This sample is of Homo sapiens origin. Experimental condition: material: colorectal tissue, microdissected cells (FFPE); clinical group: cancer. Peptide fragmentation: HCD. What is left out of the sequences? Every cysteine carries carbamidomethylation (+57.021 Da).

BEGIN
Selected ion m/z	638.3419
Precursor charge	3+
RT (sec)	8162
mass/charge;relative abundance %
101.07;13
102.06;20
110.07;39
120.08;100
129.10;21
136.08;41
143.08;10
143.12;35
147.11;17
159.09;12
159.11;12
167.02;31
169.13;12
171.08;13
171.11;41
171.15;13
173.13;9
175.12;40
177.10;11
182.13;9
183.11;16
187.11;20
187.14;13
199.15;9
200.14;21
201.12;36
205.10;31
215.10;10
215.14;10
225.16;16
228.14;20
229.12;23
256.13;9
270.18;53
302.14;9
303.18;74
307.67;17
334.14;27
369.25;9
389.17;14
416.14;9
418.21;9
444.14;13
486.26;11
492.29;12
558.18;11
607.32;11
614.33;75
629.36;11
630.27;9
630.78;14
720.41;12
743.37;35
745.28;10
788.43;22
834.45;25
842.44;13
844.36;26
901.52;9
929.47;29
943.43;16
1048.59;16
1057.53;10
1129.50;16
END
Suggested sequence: GLVVSSVDVQSVEPVDQR
Match probability: 99%
Molecular formula: C81H137N23O30
Mass error: +7.2 ppm
Share of listed intensity explained: 36%
Neutral mass: 1912.004 Da
Residues the ladder does not order: G1-L2, S5-V9, P14-V15
Fragment ions:
101.07	imm Q
102.06	imm E
143.12	a2
171.11	b2
175.12	y1
270.18	b3
302.14	internal SVD
303.18	y2
307.67	y5 2+
369.25	b4
389.17	internal SSVD
418.21	y3
614.33	y5
743.37	y6
842.44	y7
929.47	y8
1057.53	y9